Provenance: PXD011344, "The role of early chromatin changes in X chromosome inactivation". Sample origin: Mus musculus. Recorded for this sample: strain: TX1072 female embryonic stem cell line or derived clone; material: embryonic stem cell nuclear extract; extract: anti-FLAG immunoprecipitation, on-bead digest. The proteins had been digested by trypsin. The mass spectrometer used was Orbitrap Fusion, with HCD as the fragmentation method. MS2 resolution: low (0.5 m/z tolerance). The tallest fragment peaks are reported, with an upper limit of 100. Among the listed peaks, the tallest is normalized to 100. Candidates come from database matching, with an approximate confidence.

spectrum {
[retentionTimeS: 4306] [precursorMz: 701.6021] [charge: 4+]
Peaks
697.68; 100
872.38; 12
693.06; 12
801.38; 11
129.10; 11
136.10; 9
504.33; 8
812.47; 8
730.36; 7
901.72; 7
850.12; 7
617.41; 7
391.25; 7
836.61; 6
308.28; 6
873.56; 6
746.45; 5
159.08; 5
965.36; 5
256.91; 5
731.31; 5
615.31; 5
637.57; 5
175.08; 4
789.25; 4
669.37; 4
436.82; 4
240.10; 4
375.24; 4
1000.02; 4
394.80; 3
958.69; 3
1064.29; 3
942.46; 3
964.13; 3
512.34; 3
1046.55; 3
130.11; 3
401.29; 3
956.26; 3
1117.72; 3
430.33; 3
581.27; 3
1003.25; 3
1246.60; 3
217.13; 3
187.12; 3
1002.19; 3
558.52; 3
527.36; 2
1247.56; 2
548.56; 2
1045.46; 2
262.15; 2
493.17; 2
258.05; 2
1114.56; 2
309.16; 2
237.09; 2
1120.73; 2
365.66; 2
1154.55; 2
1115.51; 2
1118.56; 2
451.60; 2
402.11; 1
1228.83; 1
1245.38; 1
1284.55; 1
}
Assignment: QQLGHIEAWAEKQGLELAADCHLSR [near certain]
Mods: none; Calculated mass: 2802.3871 Da; Precursor error: -2.8 ppm; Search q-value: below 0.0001; Protein match: Afadin (Afdn, Q9QZQ1); Location: 821-845; Organism: Mus musculus; Measured neutral mass: 2802.379 Da
Marked peaks:
y8 872.38
y7 801.38
b2^2+ 129.10
y6 730.36
y5^2+ 308.28
y8 isotope 873.56
imm W 159.08
y5 615.31
y1 175.08
y8^2+ 436.82
b2-NH3 240.10
y3 375.24
y17^2+ 964.13
y4 512.34
b9-NH3 1046.55
y7^2+ 401.29
b11-NH3 1246.60
b18^2+ 1002.19
b11-NH3 isotope 1247.56
y2 262.15
y10 1114.56
y10 isotope 1115.51
y12 1284.55